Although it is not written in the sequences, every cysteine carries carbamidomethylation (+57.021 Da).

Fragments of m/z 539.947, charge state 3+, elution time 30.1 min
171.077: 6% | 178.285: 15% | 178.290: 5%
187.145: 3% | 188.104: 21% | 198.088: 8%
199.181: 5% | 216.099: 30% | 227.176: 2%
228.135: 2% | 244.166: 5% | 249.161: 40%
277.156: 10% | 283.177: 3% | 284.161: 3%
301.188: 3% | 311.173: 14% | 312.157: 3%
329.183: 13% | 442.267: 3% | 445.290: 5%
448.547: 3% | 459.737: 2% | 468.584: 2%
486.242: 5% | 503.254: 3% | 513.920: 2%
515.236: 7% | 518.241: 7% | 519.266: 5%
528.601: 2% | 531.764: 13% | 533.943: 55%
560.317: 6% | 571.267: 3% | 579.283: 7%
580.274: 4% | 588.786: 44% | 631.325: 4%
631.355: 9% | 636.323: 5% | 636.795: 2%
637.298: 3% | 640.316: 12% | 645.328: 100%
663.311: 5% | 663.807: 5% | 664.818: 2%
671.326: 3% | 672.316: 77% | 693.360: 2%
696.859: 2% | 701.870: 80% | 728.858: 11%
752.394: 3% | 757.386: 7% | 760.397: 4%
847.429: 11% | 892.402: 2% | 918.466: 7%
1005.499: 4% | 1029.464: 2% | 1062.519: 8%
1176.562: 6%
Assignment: NTIINGSASEADAARK (99%)
Modified residues: none
Molecular formula: C65H112N22O26
Share of listed intensity explained: 64%
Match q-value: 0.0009
Source protein: Stringent starvation protein A (sspA, P0ACA5)
Organism: Escherichia coli
Specificity: one end was not made by the enzyme
Stretches of unproven order: A13-K16
Peak annotations: {"y4": 445.290, "y5 +D": 560.317, "y6 +A": 631.355, "y7 +E": 760.397, "y8 +S": 847.429, "y9 +A": 918.466, "y9^2": 459.737, "y10 +S": 1005.499, "y10^2": 503.254, "y11 +G": 1062.519, "y11^2": 531.764, "y12 +N": 1176.562, "y12^2": 588.786, "y13^2 +I": 645.328, "y14^2 +I": 701.870, "y15^2 +T": 752.394, "b2 +NT": 216.099, "b3 +I": 329.183, "b4 +I": 442.267, "y12-NH3^2": 580.274, "y13-H2O^2": 636.323, "y14-NH3^2": 693.360, "b2-H2O": 198.088, "b3-H2O": 311.173, "b3-NH3": 312.157, "a2": 188.104, "a3": 301.188, "parent-H2O^3": 533.943, "int II-CO": 199.181, "int II": 227.176, "int IN": 228.135}

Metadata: Sample source (organism): Escherichia coli. Experimental condition: fraction: peptide SEC fraction 11. Cleaved with trypsin. Acquisition details: instrument Orbitrap Fusion Lumos, fragmentation HCD.